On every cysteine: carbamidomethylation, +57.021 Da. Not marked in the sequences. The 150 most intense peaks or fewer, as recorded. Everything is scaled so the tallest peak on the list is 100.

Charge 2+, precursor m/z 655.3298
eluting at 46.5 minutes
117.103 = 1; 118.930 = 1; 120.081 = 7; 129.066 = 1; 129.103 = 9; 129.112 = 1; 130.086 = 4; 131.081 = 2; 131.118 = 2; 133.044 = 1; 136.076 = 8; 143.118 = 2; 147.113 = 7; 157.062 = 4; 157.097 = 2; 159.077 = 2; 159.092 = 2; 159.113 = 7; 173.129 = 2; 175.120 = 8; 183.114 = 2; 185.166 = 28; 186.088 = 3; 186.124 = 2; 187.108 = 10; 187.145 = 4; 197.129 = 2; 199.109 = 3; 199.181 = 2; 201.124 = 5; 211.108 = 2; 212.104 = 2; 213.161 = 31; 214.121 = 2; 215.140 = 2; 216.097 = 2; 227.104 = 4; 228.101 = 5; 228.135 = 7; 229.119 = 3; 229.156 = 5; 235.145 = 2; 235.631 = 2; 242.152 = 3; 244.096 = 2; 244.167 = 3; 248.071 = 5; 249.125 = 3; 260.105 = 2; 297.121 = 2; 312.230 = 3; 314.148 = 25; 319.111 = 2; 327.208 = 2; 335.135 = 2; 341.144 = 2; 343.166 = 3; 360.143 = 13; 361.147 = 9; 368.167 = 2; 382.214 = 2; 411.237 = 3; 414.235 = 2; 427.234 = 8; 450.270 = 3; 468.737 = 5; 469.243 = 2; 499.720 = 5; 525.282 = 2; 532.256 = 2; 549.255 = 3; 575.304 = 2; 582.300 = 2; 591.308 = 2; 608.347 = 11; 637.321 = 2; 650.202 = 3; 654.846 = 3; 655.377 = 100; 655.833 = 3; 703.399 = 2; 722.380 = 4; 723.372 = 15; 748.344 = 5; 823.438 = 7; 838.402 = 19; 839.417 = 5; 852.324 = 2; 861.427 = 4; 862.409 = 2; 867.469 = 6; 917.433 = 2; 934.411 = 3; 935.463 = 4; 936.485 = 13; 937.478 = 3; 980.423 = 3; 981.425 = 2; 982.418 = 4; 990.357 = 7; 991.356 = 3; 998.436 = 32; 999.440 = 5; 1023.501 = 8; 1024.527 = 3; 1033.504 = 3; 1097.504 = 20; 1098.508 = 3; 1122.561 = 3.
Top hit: VLVCDN[Deamidated]GTGFVK
Estimated confidence: 99%
Formula: C57H92N14O19S | Calculated mass: 1308.6384 Da | Matched intensity: 34% | Observed mass: 1308.645 Da | Residues whose order the peaks leave open: V1-L2, G7-T8, G9-V11
Annotation: y9 (998.436), b2 (213.161), a2 (185.166), y10 (1097.504), y8 (838.402), y7 (723.372), y6 (608.347), y1-H2O (129.103), y1 (147.113), immonium F (120.081), y9++ (499.720), y9 isotope (999.440), y2-NH3 (229.156), y1-NH3 (130.086), y9-H2O (980.423), y10 isotope (1098.508), b3 (312.230), y4 (450.270), y10++ (549.255), y9-H2O isotope (981.425), int(GTG) (216.097), immonium C(cam) (133.044)

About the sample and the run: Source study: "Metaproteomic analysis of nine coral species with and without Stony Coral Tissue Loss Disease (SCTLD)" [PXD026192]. Recorded for this sample: organism: Diploria labyrinthiformis; material: coral nubbin (tissue with skeleton). Protein cleavage by trypsin. The peptides were measured on Orbitrap Fusion Lumos.